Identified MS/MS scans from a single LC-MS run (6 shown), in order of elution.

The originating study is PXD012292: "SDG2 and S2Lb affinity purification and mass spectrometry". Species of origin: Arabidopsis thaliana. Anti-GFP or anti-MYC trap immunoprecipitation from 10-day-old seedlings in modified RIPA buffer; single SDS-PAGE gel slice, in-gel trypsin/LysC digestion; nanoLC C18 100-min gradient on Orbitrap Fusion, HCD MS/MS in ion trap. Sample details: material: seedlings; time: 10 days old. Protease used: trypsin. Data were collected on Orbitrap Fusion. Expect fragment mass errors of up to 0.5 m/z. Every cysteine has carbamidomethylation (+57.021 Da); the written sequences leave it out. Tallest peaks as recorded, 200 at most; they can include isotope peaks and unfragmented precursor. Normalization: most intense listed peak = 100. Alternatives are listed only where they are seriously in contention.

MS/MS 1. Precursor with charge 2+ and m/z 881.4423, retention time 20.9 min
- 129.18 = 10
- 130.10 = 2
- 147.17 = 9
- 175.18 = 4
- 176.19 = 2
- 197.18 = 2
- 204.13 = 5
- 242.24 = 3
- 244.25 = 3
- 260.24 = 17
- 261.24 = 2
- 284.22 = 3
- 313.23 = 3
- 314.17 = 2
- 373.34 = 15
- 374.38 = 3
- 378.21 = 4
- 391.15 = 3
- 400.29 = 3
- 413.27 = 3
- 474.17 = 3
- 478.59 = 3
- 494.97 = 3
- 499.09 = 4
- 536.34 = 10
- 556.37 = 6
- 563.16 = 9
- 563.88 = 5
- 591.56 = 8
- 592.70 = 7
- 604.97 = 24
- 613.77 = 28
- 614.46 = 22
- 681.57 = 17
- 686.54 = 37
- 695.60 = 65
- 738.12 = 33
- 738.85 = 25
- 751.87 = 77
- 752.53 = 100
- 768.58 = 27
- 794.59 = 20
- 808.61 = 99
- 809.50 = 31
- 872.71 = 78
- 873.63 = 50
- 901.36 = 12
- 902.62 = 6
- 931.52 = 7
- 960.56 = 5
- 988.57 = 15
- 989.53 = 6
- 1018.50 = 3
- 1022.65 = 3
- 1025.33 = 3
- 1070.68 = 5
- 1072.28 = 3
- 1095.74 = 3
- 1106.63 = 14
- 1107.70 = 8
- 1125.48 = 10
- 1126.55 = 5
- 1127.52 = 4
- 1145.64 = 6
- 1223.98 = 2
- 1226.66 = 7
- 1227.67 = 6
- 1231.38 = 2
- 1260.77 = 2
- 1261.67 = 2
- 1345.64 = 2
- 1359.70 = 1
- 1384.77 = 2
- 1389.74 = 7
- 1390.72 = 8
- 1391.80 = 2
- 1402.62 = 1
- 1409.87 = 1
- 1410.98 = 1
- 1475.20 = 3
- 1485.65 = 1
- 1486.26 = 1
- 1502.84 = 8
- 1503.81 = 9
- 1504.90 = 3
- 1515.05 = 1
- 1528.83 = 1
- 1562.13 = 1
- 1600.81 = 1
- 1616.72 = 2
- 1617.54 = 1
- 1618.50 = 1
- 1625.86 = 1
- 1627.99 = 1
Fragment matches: y1 +K = 147.17; y2 +I = 260.24; y3 +I = 373.34; y4 +Y = 536.34; y8 = 960.56; y11 +NGE = 1260.77; b8 = 901.36; b9 +S = 988.57; b10 +H = 1125.48; b11 +T = 1226.66; b11++ = 613.77; b13 +YI = 1502.84; b13++ = 751.87; b14++ +I = 808.61; y1-H2O = 129.18; y2-H2O = 242.24; b11-H2O++ = 604.97; b13-NH3 = 1485.65; a4 = 474.17; y12-H2O++ or b12-H2O++ = 686.54; y12++ or b12++ = 695.60; precursor-H2O++ = 872.71; y3 M+1 = 374.38; b9 M+1 = 989.53; b10 M+1 = 1126.55; b11 M+1 = 1227.67; y11 M+1 = 1261.67; b13 M+1 = 1503.81
Candidate peptides: {"SERENGEVSHTYIIK": "almost certain"}
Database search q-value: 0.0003
Observed mass: 1760.870 Da

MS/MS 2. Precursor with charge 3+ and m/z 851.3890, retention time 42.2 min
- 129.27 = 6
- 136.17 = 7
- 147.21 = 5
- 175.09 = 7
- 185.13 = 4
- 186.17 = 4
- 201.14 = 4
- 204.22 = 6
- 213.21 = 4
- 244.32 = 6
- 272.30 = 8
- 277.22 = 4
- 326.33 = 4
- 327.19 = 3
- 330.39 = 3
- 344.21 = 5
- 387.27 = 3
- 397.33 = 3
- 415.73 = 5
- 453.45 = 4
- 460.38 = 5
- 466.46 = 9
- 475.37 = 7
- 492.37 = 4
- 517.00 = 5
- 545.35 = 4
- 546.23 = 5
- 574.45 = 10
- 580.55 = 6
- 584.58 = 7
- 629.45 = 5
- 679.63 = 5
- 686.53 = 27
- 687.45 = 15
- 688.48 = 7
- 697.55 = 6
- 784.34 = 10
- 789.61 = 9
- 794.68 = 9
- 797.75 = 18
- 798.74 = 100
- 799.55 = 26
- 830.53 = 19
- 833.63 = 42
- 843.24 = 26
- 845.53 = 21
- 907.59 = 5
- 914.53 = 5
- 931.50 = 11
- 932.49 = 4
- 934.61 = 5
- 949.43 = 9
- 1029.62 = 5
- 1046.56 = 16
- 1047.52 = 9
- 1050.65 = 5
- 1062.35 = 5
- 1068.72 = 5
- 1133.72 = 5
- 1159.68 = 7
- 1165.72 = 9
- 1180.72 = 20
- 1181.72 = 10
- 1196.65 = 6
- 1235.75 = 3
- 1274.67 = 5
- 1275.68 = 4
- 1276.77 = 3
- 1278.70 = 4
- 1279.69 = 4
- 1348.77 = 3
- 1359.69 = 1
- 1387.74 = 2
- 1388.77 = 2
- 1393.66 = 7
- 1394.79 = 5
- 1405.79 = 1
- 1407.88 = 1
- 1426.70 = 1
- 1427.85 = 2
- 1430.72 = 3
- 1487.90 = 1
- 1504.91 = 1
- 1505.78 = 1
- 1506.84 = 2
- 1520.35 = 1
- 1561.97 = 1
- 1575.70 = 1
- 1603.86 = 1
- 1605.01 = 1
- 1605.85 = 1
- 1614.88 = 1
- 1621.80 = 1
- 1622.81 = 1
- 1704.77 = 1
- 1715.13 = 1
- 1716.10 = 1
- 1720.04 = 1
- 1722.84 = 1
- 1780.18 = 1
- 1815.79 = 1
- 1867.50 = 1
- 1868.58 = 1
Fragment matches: y1 +K = 147.21; y5 = 492.37; y6 +H = 629.45; y7 +G = 686.53; y9 +GS = 830.53; y10 +T = 931.50; y11 +D = 1046.56; y12 +L = 1159.68; y12++ = 580.55; y13 +D = 1274.67; y14 +L = 1387.74; b8 = 949.43; b9 +T = 1050.65; b10 +D = 1165.72; b11 +L = 1278.70; b12 +D = 1393.66; b12++ = 697.55; b13 +L = 1506.84; b14 +D = 1621.80; b15 +T = 1722.84; y10-NH3 = 914.53; b10-H2O++ = 574.45; y10++ or b8-H2O++ = 466.46; precursor-H2O+++ = 845.53; y7 M+1 = 687.45; y11 M+1 = 1047.52; y13 M+1 = 1275.68; b11 M+1 = 1279.69; y14 M+1 = 1388.77; b12 M+1 = 1394.79
Candidate peptides: {"RFDDTNVTTDLDLDTGSGHNSGSK": "almost certain"}
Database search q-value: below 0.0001
Observed mass: 2551.145 Da

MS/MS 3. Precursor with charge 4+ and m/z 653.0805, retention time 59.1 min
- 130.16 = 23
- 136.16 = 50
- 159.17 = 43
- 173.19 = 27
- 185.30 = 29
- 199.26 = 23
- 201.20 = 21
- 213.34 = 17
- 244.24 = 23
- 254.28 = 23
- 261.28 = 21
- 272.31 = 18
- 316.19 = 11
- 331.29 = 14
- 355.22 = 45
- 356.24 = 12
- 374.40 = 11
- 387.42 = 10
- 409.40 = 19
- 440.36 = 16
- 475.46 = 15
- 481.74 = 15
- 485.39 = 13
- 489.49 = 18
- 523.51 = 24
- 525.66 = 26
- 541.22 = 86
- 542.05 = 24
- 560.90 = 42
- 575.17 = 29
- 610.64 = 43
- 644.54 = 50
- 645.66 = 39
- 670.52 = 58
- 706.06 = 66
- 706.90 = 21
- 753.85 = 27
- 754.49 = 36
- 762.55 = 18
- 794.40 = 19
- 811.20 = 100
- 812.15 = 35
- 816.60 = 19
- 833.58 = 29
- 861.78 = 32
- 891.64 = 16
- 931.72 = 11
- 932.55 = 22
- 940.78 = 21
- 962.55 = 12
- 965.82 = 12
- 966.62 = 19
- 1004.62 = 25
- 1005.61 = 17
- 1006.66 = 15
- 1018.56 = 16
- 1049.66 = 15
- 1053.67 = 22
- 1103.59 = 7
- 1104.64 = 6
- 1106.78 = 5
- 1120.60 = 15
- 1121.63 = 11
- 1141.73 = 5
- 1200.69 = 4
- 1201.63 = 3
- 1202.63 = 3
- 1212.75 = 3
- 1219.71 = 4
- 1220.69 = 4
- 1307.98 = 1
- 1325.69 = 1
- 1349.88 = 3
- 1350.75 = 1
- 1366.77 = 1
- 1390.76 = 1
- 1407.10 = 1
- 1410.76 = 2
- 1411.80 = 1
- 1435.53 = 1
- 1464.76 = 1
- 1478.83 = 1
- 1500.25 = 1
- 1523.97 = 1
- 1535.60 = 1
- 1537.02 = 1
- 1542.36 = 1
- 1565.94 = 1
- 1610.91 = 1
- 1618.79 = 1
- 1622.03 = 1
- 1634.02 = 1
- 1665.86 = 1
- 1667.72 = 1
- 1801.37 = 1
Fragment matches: y3 +AKR = 374.40; y4 +D = 489.49; y8 = 833.58; y9 +E = 962.55; y9++ = 481.74; y10 +S = 1049.66; y11 +A = 1120.60; y11++ = 560.90; y12 +V = 1219.71; y12++ = 610.64; y15++ +DTA = 753.85; y19++ = 965.82; y19+++ = 644.54; b2 +VL = 213.34; b8 = 891.64; b9 +L = 1004.62; b10 +V = 1103.59; b13 +DTA = 1390.76; y12-NH3 = 1202.63; b11-H2O = 1200.69; a2 = 185.30; a3 = 272.31; b9 M+1 = 1005.61; b10 M+1 = 1104.64; y11 M+1 = 1121.63; b11-H2O M+1 = 1201.63
Candidate peptides: {"VLSEHLPDLVDTAVASEGGTEDAKR": "almost certain"}
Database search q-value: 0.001
Observed mass: 2608.293 Da

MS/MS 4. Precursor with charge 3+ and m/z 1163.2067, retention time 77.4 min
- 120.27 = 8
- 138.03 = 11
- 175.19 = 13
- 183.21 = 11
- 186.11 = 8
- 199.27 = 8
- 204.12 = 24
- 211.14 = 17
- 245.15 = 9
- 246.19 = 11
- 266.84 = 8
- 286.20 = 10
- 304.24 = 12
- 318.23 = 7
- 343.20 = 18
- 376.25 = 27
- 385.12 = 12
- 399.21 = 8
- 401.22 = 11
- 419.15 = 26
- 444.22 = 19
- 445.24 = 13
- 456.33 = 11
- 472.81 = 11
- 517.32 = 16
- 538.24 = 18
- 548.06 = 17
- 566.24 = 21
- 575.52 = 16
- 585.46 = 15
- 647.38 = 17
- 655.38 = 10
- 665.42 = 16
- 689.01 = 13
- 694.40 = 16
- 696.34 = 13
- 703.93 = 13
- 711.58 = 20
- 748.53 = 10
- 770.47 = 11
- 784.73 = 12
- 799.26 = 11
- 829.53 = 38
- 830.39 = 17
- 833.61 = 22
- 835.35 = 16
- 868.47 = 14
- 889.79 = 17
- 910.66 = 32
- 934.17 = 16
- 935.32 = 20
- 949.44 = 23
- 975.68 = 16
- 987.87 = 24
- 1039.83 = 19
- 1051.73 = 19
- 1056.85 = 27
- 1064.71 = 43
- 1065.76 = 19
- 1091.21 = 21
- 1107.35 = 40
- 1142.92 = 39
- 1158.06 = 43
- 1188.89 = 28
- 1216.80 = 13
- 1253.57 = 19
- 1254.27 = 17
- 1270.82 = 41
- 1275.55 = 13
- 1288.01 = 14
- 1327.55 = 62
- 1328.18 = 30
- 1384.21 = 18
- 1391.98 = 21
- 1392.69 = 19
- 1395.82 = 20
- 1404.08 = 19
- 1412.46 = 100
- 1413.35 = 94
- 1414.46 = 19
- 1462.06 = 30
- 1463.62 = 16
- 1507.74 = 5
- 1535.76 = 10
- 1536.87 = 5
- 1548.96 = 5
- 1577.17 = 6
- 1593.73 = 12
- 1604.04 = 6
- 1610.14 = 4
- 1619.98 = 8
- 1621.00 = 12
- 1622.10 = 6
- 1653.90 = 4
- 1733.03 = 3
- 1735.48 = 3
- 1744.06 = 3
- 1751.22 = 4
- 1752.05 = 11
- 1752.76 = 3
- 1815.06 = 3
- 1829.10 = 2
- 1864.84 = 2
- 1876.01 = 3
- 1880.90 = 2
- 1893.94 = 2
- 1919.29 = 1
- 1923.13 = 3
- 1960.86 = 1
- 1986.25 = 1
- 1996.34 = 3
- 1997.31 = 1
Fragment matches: y4 = 517.32; y7 +PSK = 829.53; y8++ +D = 472.81; y10++ +KP = 585.46; y19++ = 1107.35; y20++ +Y = 1188.89; y22++ +NY = 1327.55; y24++ +GL = 1412.46; y25++ +V = 1462.06; b3 +DST = 304.24; b4 +D = 419.15; b5 +F = 566.24; b6 +V = 665.42; b8 +GL = 835.35; b9 +N = 949.44; b11 +YY = 1275.55; b12++ +T = 689.01; b13 +S = 1463.62; b3-H2O = 286.20; b4-H2O = 401.22; a5 = 538.24; y7 M+1 = 830.39
Candidate peptides: {"DSTDFVGLNYYTSTFSNYNEKPDPSKPSWK": "almost certain"}
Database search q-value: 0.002
Observed mass: 3486.598 Da

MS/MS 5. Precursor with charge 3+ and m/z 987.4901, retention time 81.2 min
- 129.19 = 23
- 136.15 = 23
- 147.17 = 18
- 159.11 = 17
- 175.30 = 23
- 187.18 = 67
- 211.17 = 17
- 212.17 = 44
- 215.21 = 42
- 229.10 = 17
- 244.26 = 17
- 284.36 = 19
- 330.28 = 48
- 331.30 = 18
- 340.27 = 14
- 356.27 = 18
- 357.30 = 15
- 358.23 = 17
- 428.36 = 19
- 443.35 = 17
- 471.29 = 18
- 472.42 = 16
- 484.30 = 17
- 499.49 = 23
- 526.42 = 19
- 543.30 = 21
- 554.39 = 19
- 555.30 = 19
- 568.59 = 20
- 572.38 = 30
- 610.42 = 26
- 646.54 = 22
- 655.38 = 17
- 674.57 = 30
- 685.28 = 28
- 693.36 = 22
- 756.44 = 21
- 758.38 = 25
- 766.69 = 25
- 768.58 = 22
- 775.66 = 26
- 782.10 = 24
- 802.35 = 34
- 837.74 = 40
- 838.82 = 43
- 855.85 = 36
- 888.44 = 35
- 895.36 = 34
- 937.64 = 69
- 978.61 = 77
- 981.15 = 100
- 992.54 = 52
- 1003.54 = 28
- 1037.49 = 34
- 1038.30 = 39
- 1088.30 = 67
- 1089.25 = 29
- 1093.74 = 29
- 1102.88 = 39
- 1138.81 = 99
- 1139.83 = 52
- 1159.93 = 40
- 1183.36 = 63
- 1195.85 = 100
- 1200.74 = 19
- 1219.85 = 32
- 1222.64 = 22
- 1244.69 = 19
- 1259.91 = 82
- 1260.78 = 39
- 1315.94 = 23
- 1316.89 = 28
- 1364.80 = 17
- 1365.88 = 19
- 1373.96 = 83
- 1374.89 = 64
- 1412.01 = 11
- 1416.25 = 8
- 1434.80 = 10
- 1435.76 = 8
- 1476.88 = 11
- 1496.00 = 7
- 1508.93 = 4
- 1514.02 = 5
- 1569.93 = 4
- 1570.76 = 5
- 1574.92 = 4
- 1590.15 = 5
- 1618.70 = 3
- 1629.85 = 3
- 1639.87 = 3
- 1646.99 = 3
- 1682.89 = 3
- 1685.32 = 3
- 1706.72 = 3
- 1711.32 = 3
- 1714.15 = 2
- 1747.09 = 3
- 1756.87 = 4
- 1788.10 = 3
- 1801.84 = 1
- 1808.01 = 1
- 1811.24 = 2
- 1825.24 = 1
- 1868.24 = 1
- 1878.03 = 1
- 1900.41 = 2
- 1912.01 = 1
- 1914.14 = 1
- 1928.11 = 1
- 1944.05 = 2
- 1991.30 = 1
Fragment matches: y1 +R = 175.30; y6 = 693.36; y8 +SD = 895.36; y9 +P = 992.54; y10 +T = 1093.74; y13 +VEL = 1434.80; y17++ = 937.64; y18++ +S = 981.15; y19++ +L = 1037.49; y20++ +T = 1088.30; y21++ +T = 1138.81; y23++ +EL = 1259.91; y25++ +DL = 1373.96; b2 +TI = 215.21; b3 +D = 330.28; b4 +L = 443.35; b5 +E = 572.38; b6 +L = 685.28; y25-H2O++ = 1364.80; b5-H2O = 554.39; b7-H2O = 768.58; b14-H2O = 1508.93; a2 = 187.18; y13 M+1 = 1435.76
Candidate peptides: {"TIDLELTTLSSTNHVELTPSDAGFQDR": "almost certain"}
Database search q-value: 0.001
Observed mass: 2959.448 Da

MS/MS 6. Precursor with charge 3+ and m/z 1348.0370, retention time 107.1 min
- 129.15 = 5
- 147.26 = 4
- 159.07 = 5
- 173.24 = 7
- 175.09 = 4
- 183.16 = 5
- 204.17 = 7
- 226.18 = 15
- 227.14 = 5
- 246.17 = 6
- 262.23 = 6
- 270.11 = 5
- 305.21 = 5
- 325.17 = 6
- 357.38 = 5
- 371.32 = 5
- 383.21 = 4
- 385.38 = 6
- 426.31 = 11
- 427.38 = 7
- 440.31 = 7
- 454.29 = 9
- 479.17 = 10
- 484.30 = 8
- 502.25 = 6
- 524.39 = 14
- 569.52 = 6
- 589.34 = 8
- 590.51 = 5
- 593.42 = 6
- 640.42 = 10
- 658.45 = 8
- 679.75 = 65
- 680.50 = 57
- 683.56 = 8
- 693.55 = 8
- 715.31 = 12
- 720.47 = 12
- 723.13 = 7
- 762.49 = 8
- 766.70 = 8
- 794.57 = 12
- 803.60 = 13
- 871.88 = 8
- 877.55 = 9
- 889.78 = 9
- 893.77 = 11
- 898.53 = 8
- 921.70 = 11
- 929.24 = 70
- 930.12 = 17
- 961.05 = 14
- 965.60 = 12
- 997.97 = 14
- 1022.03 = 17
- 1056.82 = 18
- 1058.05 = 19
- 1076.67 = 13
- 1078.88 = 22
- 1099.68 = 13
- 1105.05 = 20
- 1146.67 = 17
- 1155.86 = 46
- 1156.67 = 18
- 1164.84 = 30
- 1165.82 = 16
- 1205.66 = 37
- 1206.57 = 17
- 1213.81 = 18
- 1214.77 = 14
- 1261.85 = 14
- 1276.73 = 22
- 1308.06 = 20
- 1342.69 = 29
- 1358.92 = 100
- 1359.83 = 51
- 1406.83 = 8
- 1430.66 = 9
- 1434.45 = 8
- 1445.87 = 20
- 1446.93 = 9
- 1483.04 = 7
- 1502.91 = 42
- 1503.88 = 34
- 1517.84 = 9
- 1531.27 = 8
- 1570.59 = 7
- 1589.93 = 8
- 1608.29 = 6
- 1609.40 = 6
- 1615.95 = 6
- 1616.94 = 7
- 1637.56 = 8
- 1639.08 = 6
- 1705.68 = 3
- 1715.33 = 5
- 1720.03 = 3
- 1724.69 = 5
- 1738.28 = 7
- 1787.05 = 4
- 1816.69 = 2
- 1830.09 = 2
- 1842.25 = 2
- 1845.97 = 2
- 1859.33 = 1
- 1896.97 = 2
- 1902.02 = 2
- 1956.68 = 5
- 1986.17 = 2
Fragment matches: y1 +K = 147.26; y2 +V = 246.17; y4 +QQ = 502.25; y5 +S = 589.34; y7 +TL = 803.60; y11 = 1261.85; y12 +P = 1358.92; y13 +S = 1445.87; y14 +G = 1502.91; y15 +L = 1615.95; b5 = 524.39; b16 = 1639.08; b17++ +F = 893.77; b18++ +A = 929.24; b21++ +IAD = 1078.88; y3-NH3 = 357.38; y4-H2O = 484.30; y10-H2O = 1146.67; b2-H2O = 183.16; b23-H2O++ = 1155.86; a2 = 173.24; y10 or b23++ = 1164.84; y12 M+1 = 1359.83; y13 M+1 = 1446.93; y14 M+1 = 1503.88; y15 M+1 = 1616.94
Candidate peptides: {"ISPILLTTADFSHGANFAIADATVLGSPPETMTLSQQVK": "almost certain"}
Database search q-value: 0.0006
Observed mass: 4041.089 Da